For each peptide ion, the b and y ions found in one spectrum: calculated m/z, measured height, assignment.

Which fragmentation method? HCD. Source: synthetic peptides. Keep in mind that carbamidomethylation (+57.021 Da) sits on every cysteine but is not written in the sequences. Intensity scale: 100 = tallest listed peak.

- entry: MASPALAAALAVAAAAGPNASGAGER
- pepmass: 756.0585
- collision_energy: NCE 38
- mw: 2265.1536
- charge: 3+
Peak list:
(175.119, 29) <y1>
(181.095, 1) <y3(2+)>
(203.085, 23) <b2>
(245.124, 3) <y5(2+)>
(290.117, 17) <b3>
(361.183, 4) <y3>
(387.170, 2) <b4>
(429.707, 14) <y9(2+)>
(432.220, 4) <y4>
(458.207, 7) <b5>
(458.218, 7) <y10(2+)>
(489.242, 16) <y5>
(529.255, 2) <y12(2+)>
(571.291, 7) <b6>
(576.274, 27) <y6>
(642.328, 9) <b7>
(647.311, 18) <y7>
(713.365, 9) <b8>
(761.354, 13) <y8>
(784.402, 25) <b9>
(858.406, 70) <y9>
(897.486, 14) <b10>
(915.428, 100) <y10>
(968.523, 17) <b11>
(986.465, 51) <y11>
(1057.502, 28) <y12>
(1067.592, 2) <b12>
(1128.539, 22) <y13>
(1199.576, 16) <y14>
(1298.645, 4) <y15>
(1369.682, 4) <y16>
(1553.803, 2) <y18>

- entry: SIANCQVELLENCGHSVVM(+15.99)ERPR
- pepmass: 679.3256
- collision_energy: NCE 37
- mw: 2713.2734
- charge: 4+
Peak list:
(175.119, 16) <y1>
(201.123, 100) <b2>
(214.640, 4) <y3(2+)>
(386.203, 9) <b4>
(395.205, 2) <y10(3+)>
(428.273, 15) <y3>
(448.548, 3) <y11(3+)>
(451.747, 4) <y7(2+)>
(486.563, 6) <y12(3+)>
(495.263, 12) <y8(2+)>
(529.577, 5) <y13(3+)>
(557.315, 2) <y4>
(563.793, 9) <y9(2+)>
(567.272, 14) <y14(3+)>
(592.304, 18) <y10(2+)>
(604.966, 6) <y15(3+)>
(647.980, 3) <y16(3+)>
(672.319, 20) <y11(2+)>
(674.293, 2) <b6>
(729.340, 48) <y12(2+)>
(793.862, 59) <y13(2+)>
(803.419, 3) <y6>
(850.404, 50) <y14(2+)>
(902.404, 2) <b8>
(906.946, 32) <y15(2+)>
(971.467, 48) <y16(2+)>
(989.520, 52) <y8>
(1021.001, 26) <y17(2+)>
(1085.031, 4) <y18(2+)>

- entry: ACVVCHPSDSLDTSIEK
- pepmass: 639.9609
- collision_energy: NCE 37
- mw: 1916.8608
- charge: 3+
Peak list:
(147.113, 24) <y1>
(232.075, 90) <b2>
(276.155, 29) <y2>
(331.143, 14) <b3>
(389.239, 8) <y3>
(476.271, 10) <y4>
(577.319, 43) <y5>
(596.291, 12) <y11(2+)>
(664.820, 16) <y12(2+)>
(692.346, 19) <y6>
(744.835, 12) <y13(2+)>
(794.370, 13) <y14(2+)>
(805.430, 5) <y7>
(843.904, 15) <y15(2+)>
(892.462, 14) <y8>
(1007.489, 11) <y9>
(1094.521, 18) <y10>
(1191.574, 100) <y11>
(1328.633, 7) <y12>
(1488.663, 4) <y13>

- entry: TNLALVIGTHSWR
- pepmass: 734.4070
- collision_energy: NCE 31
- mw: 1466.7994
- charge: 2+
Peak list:
(175.119, 5) <y1>
(216.098, 74) <b2>
(329.182, 53) <b3>
(361.198, 4) <y2>
(372.183, 1) <y6(2+)>
(400.219, 37) <b4>
(428.725, 4) <y7(2+)>
(448.230, 9) <y3>
(478.259, 8) <y8(2+)>
(513.303, 21) <b5>
(534.801, 6) <y9(2+)>
(570.320, 6) <y10(2+)>
(585.289, 9) <y4>
(612.372, 14) <b6>
(626.862, 7) <y11(2+)>
(683.883, 2) <y12(2+)>
(686.337, 12) <y5>
(743.358, 85) <y6>
(856.442, 100) <y7>
(955.511, 86) <y8>
(1020.584, 1) <b10>
(1068.595, 64) <y9>
(1107.616, 1) <b11>
(1139.632, 48) <y10>
(1252.716, 12) <y11>

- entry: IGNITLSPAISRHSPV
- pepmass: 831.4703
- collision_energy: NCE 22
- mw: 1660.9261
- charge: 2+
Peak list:
(171.113, 1) <b2>
(215.139, 28) <y2>
(285.156, 25) <b3>
(302.171, 10) <y3>
(398.240, 16) <b4>
(439.230, 4) <y4>
(482.272, 8) <y9(2+)>
(499.287, 16) <b5>
(525.788, 2) <y10(2+)>
(582.330, 3) <y11(2+)>
(612.372, 19) <b6>
(632.854, 13) <y12(2+)>
(680.888, 10) <b13(2+)>
(682.363, 30) <y6>
(689.396, 10) <y13(2+)>
(699.404, 17) <b7>
(724.404, 100) <b14(2+)>
(746.418, 12) <y14(2+)>
(774.928, 11) <y15(2+)>
(795.447, 5) <y7>
(796.456, 2) <b8>
(867.493, 3) <b9>
(963.537, 86) <y9>
(980.578, 5) <b10>
(1050.569, 70) <y10>
(1163.653, 21) <y11>
(1223.711, 3) <b12>
(1264.701, 30) <y12>
(1360.770, 6) <b13>
(1447.802, 10) <b14>

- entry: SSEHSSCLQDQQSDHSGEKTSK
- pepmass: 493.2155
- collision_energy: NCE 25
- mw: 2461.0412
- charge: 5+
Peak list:
(175.071, 17) <b2>
(388.137, 11) <b7(2+)>
(437.225, 17) <y8(2+)>
(444.679, 11) <b8(2+)>
(482.887, 57) <y13(3+)>
(494.738, 12) <y9(2+)>
(508.709, 13) <b9(2+)>
(525.573, 44) <y14(3+)>
(538.254, 100) <y10(2+)>
(563.268, 22) <y15(3+)>
(566.222, 16) <b10(2+)>
(602.284, 80) <y11(2+)>
(630.251, 12) <b11(2+)>
(666.313, 11) <y12(2+)>
(723.826, 50) <y13(2+)>
(775.268, 51) <b7>
(787.856, 20) <y14(2+)>
(888.352, 21) <b8>

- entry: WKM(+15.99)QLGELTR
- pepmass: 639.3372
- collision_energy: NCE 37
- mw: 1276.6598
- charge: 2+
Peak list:
(175.119, 52) <y1>
(276.167, 14) <y2>
(315.182, 27) <b2>
(389.251, 28) <y3>
(462.217, 8) <b3>
(482.250, 5) <y8(2+)>
(518.293, 5) <y4>
(546.298, 21) <y9(2+)>
(575.315, 100) <y5>
(688.399, 67) <y6>
(816.457, 97) <y7>
(963.493, 49) <y8>
(1091.588, 5) <y9>